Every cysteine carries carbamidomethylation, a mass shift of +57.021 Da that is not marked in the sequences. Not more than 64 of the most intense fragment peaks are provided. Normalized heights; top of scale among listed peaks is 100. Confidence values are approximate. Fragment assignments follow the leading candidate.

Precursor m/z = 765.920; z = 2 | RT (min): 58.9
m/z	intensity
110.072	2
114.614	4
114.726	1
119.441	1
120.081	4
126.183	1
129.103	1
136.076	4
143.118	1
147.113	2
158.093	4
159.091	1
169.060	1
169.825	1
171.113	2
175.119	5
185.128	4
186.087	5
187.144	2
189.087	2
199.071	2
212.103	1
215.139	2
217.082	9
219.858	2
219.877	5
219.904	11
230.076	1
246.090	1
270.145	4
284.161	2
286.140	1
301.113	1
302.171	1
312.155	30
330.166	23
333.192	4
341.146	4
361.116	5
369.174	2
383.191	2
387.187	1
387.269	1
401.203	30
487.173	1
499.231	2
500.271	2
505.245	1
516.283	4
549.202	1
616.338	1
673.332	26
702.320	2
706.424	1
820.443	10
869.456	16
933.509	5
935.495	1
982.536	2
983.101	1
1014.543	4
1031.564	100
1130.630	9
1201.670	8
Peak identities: 175.119 -> y1, 387.269 -> y3, 706.424 -> y6, 1031.564 -> y9, 516.283 -> y9^2+, 1130.630 -> y10, 1201.670 -> y11, 217.082 -> b2, 330.166 -> b3, 401.203 -> b4, 500.271 -> b5, 158.093 -> y1-NH3, 1014.543 -> y9-NH3, 199.071 -> b2-H2O, 312.155 -> b3-H2O, 383.191 -> b4-H2O, 189.087 -> a2, 302.171 -> a3, 143.118 -> int AV-CO, 171.113 -> int AV, 185.128 -> int IA, 187.144 -> int TI-CO, 212.103 -> int PN, 215.139 -> int TI, 136.076 -> immonium Y
Sequence: DTIAVPNNGYVVIR
Match confidence: about even, 50%
Lower-ranked matches: DTIAVPNNGYVVLR, about even, 50%

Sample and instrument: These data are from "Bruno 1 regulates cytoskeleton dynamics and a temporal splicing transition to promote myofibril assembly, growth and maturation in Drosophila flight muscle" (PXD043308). Organism(s): Drosophila melanogaster. Sample details: material: flight muscle. Digestion: trypsin. Acquisition: HCD on Q Exactive HF.